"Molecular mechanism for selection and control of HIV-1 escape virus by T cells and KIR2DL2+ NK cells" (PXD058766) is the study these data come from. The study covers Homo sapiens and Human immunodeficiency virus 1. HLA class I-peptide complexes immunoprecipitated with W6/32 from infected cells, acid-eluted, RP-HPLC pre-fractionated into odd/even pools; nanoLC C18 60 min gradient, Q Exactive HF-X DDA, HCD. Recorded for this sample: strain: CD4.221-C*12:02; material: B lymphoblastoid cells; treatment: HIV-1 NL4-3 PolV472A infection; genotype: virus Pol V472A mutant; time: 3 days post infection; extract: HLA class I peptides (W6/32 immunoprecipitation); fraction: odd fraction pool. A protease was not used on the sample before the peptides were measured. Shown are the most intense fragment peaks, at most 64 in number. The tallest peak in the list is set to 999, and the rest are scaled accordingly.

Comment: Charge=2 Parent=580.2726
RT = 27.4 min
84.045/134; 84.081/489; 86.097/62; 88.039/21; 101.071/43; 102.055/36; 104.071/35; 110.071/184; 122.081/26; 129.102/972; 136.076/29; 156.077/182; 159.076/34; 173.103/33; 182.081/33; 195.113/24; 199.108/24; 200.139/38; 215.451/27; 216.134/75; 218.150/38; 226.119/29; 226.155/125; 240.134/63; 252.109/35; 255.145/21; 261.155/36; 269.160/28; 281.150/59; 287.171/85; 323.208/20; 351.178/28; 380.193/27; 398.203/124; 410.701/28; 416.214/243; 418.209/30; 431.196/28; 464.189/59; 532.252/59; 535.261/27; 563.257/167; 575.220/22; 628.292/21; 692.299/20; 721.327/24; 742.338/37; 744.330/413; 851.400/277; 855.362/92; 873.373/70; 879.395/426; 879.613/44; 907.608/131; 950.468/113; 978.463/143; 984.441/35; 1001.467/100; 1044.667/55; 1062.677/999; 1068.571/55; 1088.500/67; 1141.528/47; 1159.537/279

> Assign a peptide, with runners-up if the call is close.
ASKEPDNHVY
Estimated probability: 0.99

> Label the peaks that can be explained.
84.045 [immonium E-H2O], 84.081 [immonium K-NH3], 88.039 [immonium D], 102.055 [immonium E], 110.071 [immonium H], 136.076 [immonium Y], 159.076 [b2], 182.081 [y1], 269.160 [b3-H2O], 281.150 [y2], 287.171 [b3], 351.178 [int. NHV], 398.203 [b4-H2O], 416.214 [b4], 418.209 [y3], 431.196 [b8-H2O 2+], 464.189 [int. PDNH], 532.252 [y4], 563.257 [int. PDNHV], 628.292 [b6], 742.338 [b7], 744.330 [y6], 851.400 [a8], 855.362 [y7-H2O], 873.373 [y7], 879.395 [b8], 950.468 [a9], 978.463 [b9], 984.441 [y8-NH3], 1001.467 [y8], 1088.500 [y9], 1159.537 [precursor]

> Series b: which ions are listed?
b2, b3, b4, b6, b7, b8 and b9.

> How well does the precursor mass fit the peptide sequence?
We calculate m/z 580.2726, so the error is +0.1 ppm.